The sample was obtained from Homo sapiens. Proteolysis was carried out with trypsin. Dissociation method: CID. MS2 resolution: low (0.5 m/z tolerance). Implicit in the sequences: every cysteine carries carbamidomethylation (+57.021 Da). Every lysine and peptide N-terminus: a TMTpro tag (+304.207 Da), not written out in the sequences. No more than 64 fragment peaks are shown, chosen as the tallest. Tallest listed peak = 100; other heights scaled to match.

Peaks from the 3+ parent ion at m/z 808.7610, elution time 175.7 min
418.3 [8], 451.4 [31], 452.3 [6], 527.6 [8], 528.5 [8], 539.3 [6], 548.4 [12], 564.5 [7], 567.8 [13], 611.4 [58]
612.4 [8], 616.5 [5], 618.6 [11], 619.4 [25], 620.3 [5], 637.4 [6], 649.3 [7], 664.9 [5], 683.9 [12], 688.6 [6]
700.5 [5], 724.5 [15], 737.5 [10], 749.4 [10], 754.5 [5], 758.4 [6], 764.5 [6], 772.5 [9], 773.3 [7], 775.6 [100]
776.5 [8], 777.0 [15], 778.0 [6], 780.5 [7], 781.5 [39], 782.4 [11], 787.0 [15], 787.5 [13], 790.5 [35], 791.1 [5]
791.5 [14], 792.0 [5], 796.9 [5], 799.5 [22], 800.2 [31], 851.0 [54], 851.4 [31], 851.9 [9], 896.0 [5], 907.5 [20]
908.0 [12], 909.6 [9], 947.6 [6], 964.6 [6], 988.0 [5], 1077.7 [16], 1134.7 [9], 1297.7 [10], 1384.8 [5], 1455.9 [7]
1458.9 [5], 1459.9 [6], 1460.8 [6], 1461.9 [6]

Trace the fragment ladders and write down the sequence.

Neutral precursor mass: 2423.261 Da, from m/z 808.7610 at charge 3+.

y ladder, read from the C-terminal end, beginning with water plus a proton (19.018):
y1 451.4: +432.4 = K(+304.21)
y2 611.4: +160.0 = C(+57.02)
y3 724.5: +113.1 = L/I
y4 781.5: +57.0 = G
y5 909.6: +128.1 = Q
y? 1460.8: +551.2 = residues not identified by this step
Gap between the last y ion and the whole peptide (MH+): 963.5 = residues not identified by this step

The b ions, taken from the N-terminus, build up from a proton (1.007):
b2 548.4: +547.4 = a gap that fits D + Q, or E + N, or G + W, or R + S, after taking off the terminal +304.21 (order open)
b3 619.4: +71.0 = A
b? 964.6: +345.2 = residues not identified by this step
b? 1077.7: +113.1 = L/I
b? 1134.7: +57.0 = G
b? 1297.7: +163.0 = Y
b? 1384.8: +87.1 = S

The complement of y 909.6 lies 130.9 from b 1384.8: M

Result: <547.4>A<345.2>LGYSMQGLCK, incomplete where a mass is shown. Any L could be I.

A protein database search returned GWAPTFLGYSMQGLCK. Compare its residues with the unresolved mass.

547.4: (+304.21)-GW, 547.308 by calculation
345.2: PTF, 345.169 by calculation
The whole peptide comes to 2423.263 Da, against 2423.261 measured.

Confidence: 99%
Assignments: y1 (451.4), y1 isotope (452.3), b2 (548.4), y7 2+ (564.5), b8 2+ (567.8), y2 (611.4), y2 isotope (612.4), b3 (619.4), b3 isotope (620.3), b9 2+ (649.3), b10-H2O 2+ (683.9), y3 (724.5), b11-H2O 2+ (749.4), b11 2+ (758.4), y4-NH3 (764.5), y4 (781.5), y4 isotope (782.4), b5-H2O (799.5), b13 2+ (851.0), b14 2+ (907.5), y5 (909.6), b6 (964.6), b7 (1077.7), b8 (1134.7), b9 (1297.7), b10 (1384.8), y10 (1460.8), y10 isotope (1461.9)